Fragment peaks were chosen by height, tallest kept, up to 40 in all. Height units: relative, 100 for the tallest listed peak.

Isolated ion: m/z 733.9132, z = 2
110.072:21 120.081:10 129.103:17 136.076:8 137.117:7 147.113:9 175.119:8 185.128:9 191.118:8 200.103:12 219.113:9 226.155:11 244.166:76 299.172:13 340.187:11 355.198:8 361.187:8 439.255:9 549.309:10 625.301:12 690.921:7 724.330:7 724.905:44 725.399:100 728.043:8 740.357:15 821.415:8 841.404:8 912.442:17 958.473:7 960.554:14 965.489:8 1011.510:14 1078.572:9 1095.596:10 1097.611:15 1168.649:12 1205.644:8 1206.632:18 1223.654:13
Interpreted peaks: 110.07 is immonium H, 120.08 is immonium F, 129.10 is y1-H2O, 147.11 is y1, 200.10 is b2, 226.16 is y2-H2O, 244.17 is y2, 299.17 is b3, 355.20 is y3-NH3, 549.31 is y9(2+), 724.91 is precursor-H2O(2+), 725.40 is precursor-NH3(2+), 960.55 is y8, 965.49 is b9-NH3, 1078.57 is b10-NH3, 1095.60 is b10, 1097.61 is y9, 1168.65 is y10, 1205.64 is b11-H2O, 1206.63 is b11-NH3, 1223.65 is b11
Shortlist:
* QAVAHSFQLLQPK, secure, 99%
Mods: none | Calculated mass: 1465.8041 Da | Matched intensity: 71% | Backbone bonds with an ion: 7 of 12 | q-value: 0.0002 | From protein: LD21269p (Dmel\CG7182, Q9VSI1) | Organism: Drosophila melanogaster | Residues whose order the peaks leave open: Q1-A2, S6-L10

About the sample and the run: Sample from Drosophila melanogaster. Sample conditions: strain: S2R+; material: cells; silac mix: Hakai knockdown (heavy) vs lacZ control knockdown (light), forward. Digestion: trypsin. Mass spectrometer Q Exactive Plus, fragmentation HCD.